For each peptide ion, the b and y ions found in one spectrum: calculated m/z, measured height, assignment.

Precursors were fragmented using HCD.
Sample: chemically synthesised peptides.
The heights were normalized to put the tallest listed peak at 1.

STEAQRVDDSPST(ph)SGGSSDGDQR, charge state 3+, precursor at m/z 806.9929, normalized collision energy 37
175.119;0.22 (y1) | 189.087;0.12 (b2) | 303.178;1.00 (y2) |
475.226;0.35 (y4) | 501.728;0.05 (b9^2) | 590.253;0.08 (y5) |
673.326;0.06 (b6) | 677.285;0.18 (y6) | 764.317;0.17 (y7) |
821.338;0.30 (y8) | 878.360;0.61 (y9) | 887.422;0.18 (b8) |
965.392;0.29 (y10) | 1002.449;0.67 (b9) | 1089.481;0.71 (b10) |
1273.566;0.10 (b12)

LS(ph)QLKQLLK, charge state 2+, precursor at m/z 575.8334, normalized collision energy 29
147.113;1.00 (y1) | 260.197;0.50 (y2) | 373.281;0.14 (y3) |
435.792;0.06 (y7^2) | 501.340;0.28 (y4) | 519.291;0.08 (y8^2) |
629.434;0.47 (y5) | 742.519;0.43 (y6) | 870.577;0.09 (y7)

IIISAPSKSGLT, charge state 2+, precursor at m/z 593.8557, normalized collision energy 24
120.066;0.10 (y1) | 227.175;1.00 (b2) | 233.150;0.02 (y2) |
340.259;0.19 (b3) | 345.195;0.04 (y7^2) | 380.714;0.06 (y8^2) |
427.292;0.07 (b4) | 477.785;0.01 (b10^2) | 480.772;0.17 (y10^2) |
498.329;0.09 (b5) | 505.298;0.01 (y5) | 534.327;0.02 (b11^2) |
592.330;0.01 (y6) | 689.383;0.54 (y7) | 760.420;0.10 (y8) |
847.452;0.26 (y9) | 954.562;0.03 (b10) | 960.536;0.29 (y10) |
1067.646;0.03 (b11)

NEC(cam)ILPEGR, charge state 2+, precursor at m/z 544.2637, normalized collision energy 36
175.119;0.20 (y1) | 229.622;0.03 (y4^2) | 232.140;0.36 (y2) |
244.093;0.23 (b2) | 361.183;0.03 (y3) | 404.123;0.31 (b3) |
458.236;1.00 (y4) | 517.208;0.02 (b4) | 571.320;0.70 (y5) |
684.404;0.42 (y6) | 844.435;0.61 (y7)

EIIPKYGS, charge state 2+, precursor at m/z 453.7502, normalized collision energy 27
106.050;0.01 (y1) | 243.134;0.21 (b2) | 276.145;0.19 (y5^2) |
326.135;0.03 (y3) | 332.687;0.04 (y6^2) | 454.230;0.11 (y4) |
551.282;1.00 (y5) | 664.366;0.21 (y6)

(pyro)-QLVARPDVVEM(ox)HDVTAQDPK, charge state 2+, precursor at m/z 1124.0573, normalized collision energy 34
147.113;0.10 (y1) | 244.166;1.00 (y2) | 324.192;0.06 (b3) |
359.193;0.05 (y3) | 487.251;0.05 (y4) | 551.330;0.13 (b5) |
558.288;0.12 (y5) | 659.336;0.12 (y6) | 687.845;0.04 (b12^2) |
745.359;0.40 (b13^2) | 758.404;0.09 (y7) | 763.410;0.39 (b7) |
794.893;0.13 (b14^2) | 845.417;0.09 (b15^2) | 862.478;0.09 (b8) |
873.431;0.03 (y8) | 880.935;0.05 (b16^2) | 961.547;0.13 (b9) |
1002.478;0.27 (b18^2) | 1010.490;0.04 (y9) | 1090.589;0.28 (b10) |
1237.625;0.08 (b11) | 1489.710;0.06 (b13)

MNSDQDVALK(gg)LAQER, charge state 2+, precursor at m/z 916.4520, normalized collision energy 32
175.119;0.15 (y1) | 246.091;0.23 (b2) | 304.162;0.10 (y2) |
333.123;0.07 (b3) | 432.220;0.17 (y3) | 448.150;0.11 (b4) |
503.257;0.43 (y4) | 576.208;0.03 (b5) | 616.341;0.51 (y5) |
691.235;0.08 (b6) | 790.304;0.03 (b7) | 793.910;0.02 (y13^2) |
858.479;0.51 (y6) | 861.341;0.02 (b8) | 971.563;0.47 (y7) |
974.425;0.02 (b9) | 1042.600;1.00 (y8) | 1141.669;0.32 (y9) |
1256.696;0.35 (y10) | 1384.754;0.14 (y11) | 1499.781;0.06 (y12) |
1586.813;0.07 (y13)

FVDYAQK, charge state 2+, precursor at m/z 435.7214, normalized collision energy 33
147.113;0.21 (y1) | 247.144;0.15 (b2) | 275.171;0.29 (y2) |
346.208;0.40 (y3) | 362.171;0.08 (b3) | 509.272;0.39 (y4) |
624.299;1.00 (y5) | 723.367;0.34 (y6)

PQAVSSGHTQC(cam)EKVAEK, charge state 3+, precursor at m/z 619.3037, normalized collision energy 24
147.113;0.03 (y1) | 226.119;0.31 (b2) | 297.156;0.09 (b3) |
347.193;0.02 (y3) | 382.688;0.03 (b8^2) | 396.224;0.05 (b4) |
433.212;0.03 (b9^2) | 497.241;0.02 (b10^2) | 546.771;0.06 (y9^2) |
615.301;0.02 (y10^2) | 643.812;0.02 (y11^2) | 687.328;0.04 (y12^2) |
730.844;0.23 (y13^2) | 755.359;0.03 (b14^2) | 764.369;0.02 (b8) |
780.378;0.20 (y14^2) | 790.878;0.02 (b15^2) | 815.896;1.00 (y15^2) |
855.399;0.05 (b16^2) | 863.429;0.02 (y7) | 879.926;0.16 (y16^2) |
991.488;0.03 (y8)

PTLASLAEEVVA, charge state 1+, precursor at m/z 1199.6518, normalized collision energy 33
199.108;0.30 (b2) | 312.192;0.61 (b3) | 383.229;1.00 (b4) |
470.261;0.40 (b5) | 583.345;0.42 (b6) | 654.382;0.39 (b7) |
783.425;0.35 (b8) | 912.467;0.74 (b9) | 1011.536;0.16 (b10)

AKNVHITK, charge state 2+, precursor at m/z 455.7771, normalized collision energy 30
147.113;0.31 (y1) | 200.139;0.26 (b2) | 248.160;0.28 (y2) |
314.182;0.10 (b3) | 332.200;0.01 (b6^2) | 356.211;0.01 (y6^2) |
361.245;0.14 (y3) | 382.724;0.02 (b7^2) | 413.251;0.07 (b4) |
420.259;0.28 (y7^2) | 498.303;0.28 (y4) | 550.310;0.14 (b5) |
663.394;0.15 (b6) | 711.415;1.00 (y6) | 764.441;0.08 (b7)

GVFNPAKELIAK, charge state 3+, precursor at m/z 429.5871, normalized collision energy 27
147.113;0.09 (y1) | 157.097;0.15 (b2) | 218.150;0.07 (y2) |
331.234;0.03 (y3) | 435.276;0.75 (y8^2) | 444.318;0.03 (y4) |
492.298;0.18 (y9^2) | 565.832;1.00 (y10^2) | 573.361;0.04 (y5) |
701.456;0.07 (y6) | 772.493;0.05 (y7) | 869.545;0.51 (y8)

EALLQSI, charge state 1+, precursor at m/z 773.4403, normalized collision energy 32
132.102;0.15 (y1) | 201.087;0.65 (b2) | 219.134;0.06 (y2) |
314.171;1.00 (b3) | 347.193;0.16 (y3) | 427.255;0.17 (b4) |
460.277;0.05 (y4) | 555.314;0.04 (b5) | 642.346;0.04 (b6)